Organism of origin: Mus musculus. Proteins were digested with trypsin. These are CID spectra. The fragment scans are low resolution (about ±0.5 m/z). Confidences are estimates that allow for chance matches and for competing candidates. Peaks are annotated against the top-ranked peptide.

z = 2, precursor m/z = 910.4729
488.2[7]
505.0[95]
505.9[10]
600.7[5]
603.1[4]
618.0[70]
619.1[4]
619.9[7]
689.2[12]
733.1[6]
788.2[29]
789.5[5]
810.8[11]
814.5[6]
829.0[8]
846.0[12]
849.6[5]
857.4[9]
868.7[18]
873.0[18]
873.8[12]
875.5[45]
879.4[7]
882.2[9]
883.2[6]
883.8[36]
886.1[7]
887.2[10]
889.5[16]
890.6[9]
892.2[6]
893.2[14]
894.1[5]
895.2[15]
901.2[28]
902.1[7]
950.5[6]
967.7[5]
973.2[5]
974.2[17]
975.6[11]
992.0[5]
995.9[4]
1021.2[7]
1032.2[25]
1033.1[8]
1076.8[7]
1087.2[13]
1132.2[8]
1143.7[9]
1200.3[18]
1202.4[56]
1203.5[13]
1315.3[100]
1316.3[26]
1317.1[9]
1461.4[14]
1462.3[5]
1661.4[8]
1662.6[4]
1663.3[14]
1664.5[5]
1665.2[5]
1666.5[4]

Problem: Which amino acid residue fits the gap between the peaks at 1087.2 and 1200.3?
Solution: Spacing 113.1 -> leucine or isoleucine (L/I), residue mass 113.1.

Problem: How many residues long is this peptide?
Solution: Number of residues: 15.

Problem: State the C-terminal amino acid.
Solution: R (arginine).

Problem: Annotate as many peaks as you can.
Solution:
505.0  y5
619.9  y6
733.1  y7
846.0  y8
1032.2  y9
1202.4  y11
1461.4  y14
618.0  b4
689.2  b5
788.2  b6
974.2  b7
1087.2  b8
1200.3  b9
1315.3  b10
603.1  y6-NH3
829.0  y8-NH3
901.2  precursor-H2O^2
505.9  y5 13C
619.1  b4 13C
1033.1  y9 13C
1203.5  y11 13C
1316.3  b10 13C
1462.3  y14 13C

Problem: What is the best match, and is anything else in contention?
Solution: [TMT6plex]-EGSDAVWLLDSGSVR 0.99